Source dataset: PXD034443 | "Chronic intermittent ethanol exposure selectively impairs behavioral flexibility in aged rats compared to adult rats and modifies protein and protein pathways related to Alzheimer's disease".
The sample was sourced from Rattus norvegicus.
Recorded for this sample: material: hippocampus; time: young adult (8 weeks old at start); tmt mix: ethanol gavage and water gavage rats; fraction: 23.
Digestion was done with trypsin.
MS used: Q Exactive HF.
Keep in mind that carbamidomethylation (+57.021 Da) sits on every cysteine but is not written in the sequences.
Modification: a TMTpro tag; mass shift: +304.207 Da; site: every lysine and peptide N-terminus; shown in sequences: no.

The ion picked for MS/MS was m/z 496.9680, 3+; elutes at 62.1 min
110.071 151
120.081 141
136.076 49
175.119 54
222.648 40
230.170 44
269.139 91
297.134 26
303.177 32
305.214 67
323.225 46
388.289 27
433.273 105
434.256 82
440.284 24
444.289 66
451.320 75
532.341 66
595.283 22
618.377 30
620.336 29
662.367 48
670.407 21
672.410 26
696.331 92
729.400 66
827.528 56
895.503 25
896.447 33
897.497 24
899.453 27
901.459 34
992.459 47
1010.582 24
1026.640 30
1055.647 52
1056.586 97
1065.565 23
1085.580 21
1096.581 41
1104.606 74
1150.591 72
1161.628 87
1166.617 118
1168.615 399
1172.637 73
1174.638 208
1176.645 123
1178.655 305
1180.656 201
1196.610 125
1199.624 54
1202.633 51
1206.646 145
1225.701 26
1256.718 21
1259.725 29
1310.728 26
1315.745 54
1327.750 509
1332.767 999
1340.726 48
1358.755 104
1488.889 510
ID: not identified
Measured neutral mass: 1487.882 Da